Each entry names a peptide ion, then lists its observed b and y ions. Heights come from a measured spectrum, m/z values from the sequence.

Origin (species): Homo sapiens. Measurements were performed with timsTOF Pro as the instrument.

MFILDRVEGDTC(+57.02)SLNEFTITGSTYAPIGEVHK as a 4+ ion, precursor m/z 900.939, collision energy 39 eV
• (279.116,68) = b2
• (390.224,100) = y7++
• (392.200,50) = b3
• (507.274,57) = y9++
• (569.304,94) = y5
• (601.314,50) = y11++
• (629.825,75) = y12++
• (639.313,11) = b11++
• (680.349,77) = y13++
• (719.329,59) = b12++
• (779.441,24) = y7
• (850.478,45) = y8
• (875.481,70) = b7
• (876.408,69) = b15++
• (940.930,79) = b16++
• (982.492,47) = y18++
• (1004.523,57) = b8
• (1013.541,57) = y9
• (1064.988,71) = b18++
• (1082.550,60) = y20++
• (1114.589,52) = y10
• (1162.565,75) = y21++
• (1200.564,42) = b21++
• (1258.643,42) = y12
• (1277.620,69) = b11
• (1413.169,52) = y26++
• (1472.774,19) = y14

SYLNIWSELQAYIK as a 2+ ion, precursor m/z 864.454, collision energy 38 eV
• (251.103,94) = b2
• (364.187,61) = b3
• (423.260,85) = y3
• (478.230,100) = b4
• (494.297,49) = y4
• (591.314,84) = b5
• (622.356,58) = y5
• (735.440,71) = y6
• (777.393,48) = b6
• (864.425,18) = b7
• (864.483,61) = y7
• (951.515,9) = y8
• (1137.594,45) = y9
• (1250.678,17) = y10

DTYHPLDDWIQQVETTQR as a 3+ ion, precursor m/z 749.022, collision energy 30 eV
• (495.254,54) = y8++
• (505.273,5) = y4
• (517.204,40) = b4
• (572.241,64) = b9++
• (628.783,49) = b10++
• (634.315,100) = y5
• (692.812,31) = b11++
• (733.384,29) = y6
• (756.841,45) = b12++
• (806.376,40) = b13++
• (861.442,61) = y7
• (957.395,52) = b8
• (989.501,45) = y8
• (1143.474,15) = b9
• (1256.558,37) = b10

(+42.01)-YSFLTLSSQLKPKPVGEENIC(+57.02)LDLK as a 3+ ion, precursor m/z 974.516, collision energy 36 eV
• (645.324,37) = y11++
• (648.339,17) = y5
• (704.380,71) = b12++
• (757.898,100) = y13++
• (875.466,80) = y7
• (1182.604,82) = b10
• (1407.752,65) = b12

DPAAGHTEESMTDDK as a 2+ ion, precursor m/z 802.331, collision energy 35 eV
• (355.161,55) = b4
• (412.183,100) = b5
• (478.214,28) = y4
• (549.242,25) = b6
• (609.255,50) = y5
• (696.287,50) = y6
• (908.374,94) = b9
• (954.372,34) = y8
• (1055.420,41) = y9
• (1192.479,56) = y10

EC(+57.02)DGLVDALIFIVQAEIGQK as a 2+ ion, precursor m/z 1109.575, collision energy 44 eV
• (290.081,79) = b2
• (332.193,62) = y3
• (405.107,59) = b3
• (575.213,72) = b5
• (674.281,49) = b6
• (773.415,54) = y7
• (860.345,59) = b8
• (872.484,14) = y8
• (973.430,100) = b9
• (985.568,37) = y9
• (1086.514,82) = b10
• (1132.636,41) = y10
• (1233.582,33) = b11

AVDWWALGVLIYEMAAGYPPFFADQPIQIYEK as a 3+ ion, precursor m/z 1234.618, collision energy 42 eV
• (439.219,78) = y3
• (658.298,62) = b5
• (680.361,100) = y5
• (729.336,53) = b6
• (842.420,20) = b7
• (846.935,69) = y14++
• (899.441,34) = b8
• (992.496,39) = y17++
• (998.509,27) = b9
• (1028.015,38) = y18++
• (1111.594,35) = b10
• (1133.584,16) = y9
• (1692.863,29) = y14

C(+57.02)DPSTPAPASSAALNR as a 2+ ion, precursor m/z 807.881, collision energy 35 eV
• (561.197,55) = b5
• (718.384,76) = y7
• (729.287,24) = b7
• (886.474,59) = y9
• (1054.564,100) = y11

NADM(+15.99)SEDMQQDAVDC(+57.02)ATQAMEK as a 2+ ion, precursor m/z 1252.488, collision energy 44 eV
• (407.196,63) = y3
• (448.150,40) = b4
• (478.233,73) = y4
• (606.292,53) = y5
• (707.339,51) = y6
• (778.376,46) = y7
• (779.251,48) = b7
• (938.407,100) = y8
• (1038.350,62) = b9
• (1053.434,41) = y9
• (1223.539,43) = y11
• (1338.566,37) = y12
• (1451.541,51) = b13

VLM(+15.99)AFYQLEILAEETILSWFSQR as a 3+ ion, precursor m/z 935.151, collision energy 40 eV
• (360.195,33) = b3
• (362.182,76) = y5++
• (390.210,64) = y3
• (431.232,34) = b4
• (537.278,41) = y4
• (578.301,26) = b5
• (723.357,100) = y5
• (741.364,65) = b6
• (810.389,48) = y6
• (869.423,28) = b7
• (911.473,60) = y15++
• (923.473,56) = y7
• (1036.557,48) = y8
• (1111.549,44) = b9
• (1137.605,53) = y9
• (1224.633,33) = b10
• (1266.648,31) = y10
• (1337.717,32) = b11
• (1408.755,5) = b12
• (1466.727,10) = y12

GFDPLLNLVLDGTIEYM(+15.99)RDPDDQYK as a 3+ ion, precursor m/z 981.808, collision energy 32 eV
• (320.124,55) = b3
• (417.177,74) = b4
• (530.261,19) = b5
• (643.345,48) = b6
• (765.341,43) = y6
• (870.472,31) = b8
• (873.886,100) = y14++
• (931.399,52) = y15++
• (969.540,47) = b9
• (987.941,65) = y16++
• (1037.475,86) = y17++
• (1151.039,50) = y19++
• (1207.581,47) = y20++
• (1312.649,36) = y22++